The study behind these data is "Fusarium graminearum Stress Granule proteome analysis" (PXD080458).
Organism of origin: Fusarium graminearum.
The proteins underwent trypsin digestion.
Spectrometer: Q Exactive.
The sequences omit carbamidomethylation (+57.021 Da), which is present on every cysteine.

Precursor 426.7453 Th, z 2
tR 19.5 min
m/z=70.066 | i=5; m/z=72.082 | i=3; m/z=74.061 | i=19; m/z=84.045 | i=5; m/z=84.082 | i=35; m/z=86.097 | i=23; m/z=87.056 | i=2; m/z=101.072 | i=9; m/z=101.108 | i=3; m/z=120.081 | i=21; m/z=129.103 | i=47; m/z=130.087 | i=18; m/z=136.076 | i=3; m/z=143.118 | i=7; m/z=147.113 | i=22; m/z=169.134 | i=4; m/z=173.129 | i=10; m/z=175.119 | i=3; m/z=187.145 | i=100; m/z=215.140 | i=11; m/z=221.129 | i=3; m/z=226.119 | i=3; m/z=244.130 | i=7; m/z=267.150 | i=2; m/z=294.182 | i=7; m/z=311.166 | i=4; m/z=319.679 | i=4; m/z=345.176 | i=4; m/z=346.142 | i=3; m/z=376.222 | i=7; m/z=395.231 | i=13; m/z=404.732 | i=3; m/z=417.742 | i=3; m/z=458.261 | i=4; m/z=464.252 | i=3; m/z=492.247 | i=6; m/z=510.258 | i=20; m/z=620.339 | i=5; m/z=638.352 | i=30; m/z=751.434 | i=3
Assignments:
m/z 74.061: a1
m/z 84.082: immonium K-NH3
m/z 86.097: immonium L/I
m/z 101.108: immonium K
m/z 120.081: immonium F
m/z 129.103: y1-H2O
m/z 130.087: y1-NH3
m/z 147.113: y1
m/z 187.145: a2
m/z 215.140: b2
m/z 244.130: internal KD
m/z 294.182: y2
m/z 311.166: y5-NH3++
m/z 319.679: y5++
m/z 345.176: b6-NH3++
m/z 376.222: y6++
m/z 395.231: y3
m/z 417.742: p-H2O++
m/z 458.261: b4
m/z 492.247: y4-H2O
m/z 510.258: y4
m/z 620.339: y5-H2O
m/z 638.352: y5
m/z 751.434: y6
Peptide matches:
  TLKDTFK (prob. 99%)
Mods: none; Formula: C39H65N9O12; Theoretical neutral mass: 851.4753 Da; Mass error: +0.9 ppm; Intensity explained: 86%